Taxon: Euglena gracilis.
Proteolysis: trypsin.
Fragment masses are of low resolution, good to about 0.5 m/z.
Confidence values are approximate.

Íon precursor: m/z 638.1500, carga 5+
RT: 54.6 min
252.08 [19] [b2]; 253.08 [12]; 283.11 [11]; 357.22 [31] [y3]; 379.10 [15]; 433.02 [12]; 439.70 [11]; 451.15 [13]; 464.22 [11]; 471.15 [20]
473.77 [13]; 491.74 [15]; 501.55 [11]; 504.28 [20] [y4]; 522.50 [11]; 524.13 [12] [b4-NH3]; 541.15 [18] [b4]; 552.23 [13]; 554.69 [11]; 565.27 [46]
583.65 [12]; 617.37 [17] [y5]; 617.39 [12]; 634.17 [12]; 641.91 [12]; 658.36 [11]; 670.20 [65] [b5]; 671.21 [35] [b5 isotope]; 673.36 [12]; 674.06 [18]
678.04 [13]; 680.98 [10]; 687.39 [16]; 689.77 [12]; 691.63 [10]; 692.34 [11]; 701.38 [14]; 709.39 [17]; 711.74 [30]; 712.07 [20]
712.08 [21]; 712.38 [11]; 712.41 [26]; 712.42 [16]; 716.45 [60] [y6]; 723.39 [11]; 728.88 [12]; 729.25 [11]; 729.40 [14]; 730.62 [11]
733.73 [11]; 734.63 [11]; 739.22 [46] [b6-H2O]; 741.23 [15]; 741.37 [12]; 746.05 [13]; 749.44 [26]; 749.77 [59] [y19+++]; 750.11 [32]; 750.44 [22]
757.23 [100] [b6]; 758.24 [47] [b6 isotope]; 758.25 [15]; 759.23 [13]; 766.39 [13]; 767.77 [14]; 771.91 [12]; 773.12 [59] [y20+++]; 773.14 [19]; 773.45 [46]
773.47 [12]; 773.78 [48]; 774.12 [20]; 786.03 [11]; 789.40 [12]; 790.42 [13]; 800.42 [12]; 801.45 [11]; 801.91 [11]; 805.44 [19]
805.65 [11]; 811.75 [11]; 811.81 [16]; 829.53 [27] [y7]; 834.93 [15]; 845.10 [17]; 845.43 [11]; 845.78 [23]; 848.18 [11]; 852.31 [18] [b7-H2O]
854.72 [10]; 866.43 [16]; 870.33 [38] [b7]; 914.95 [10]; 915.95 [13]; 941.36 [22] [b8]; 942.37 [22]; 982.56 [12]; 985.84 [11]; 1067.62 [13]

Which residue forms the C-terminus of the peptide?
K = lysine.

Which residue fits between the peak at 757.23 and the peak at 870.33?
Here the gap is 113.10, a match for leucine or isoleucine (L/I) with its residue mass of 113.08.

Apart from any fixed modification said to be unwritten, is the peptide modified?
Yes, report carbamidomethylation on C3.

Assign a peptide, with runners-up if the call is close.
NHC[+57.0215]EESLALNAERIKTYLSKLVLFPLK
Reliability: firm

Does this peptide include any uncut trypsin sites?
3 left uncut: after R13, K15 and K20.

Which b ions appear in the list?
b2, b4, b5, b6, b7 and b8.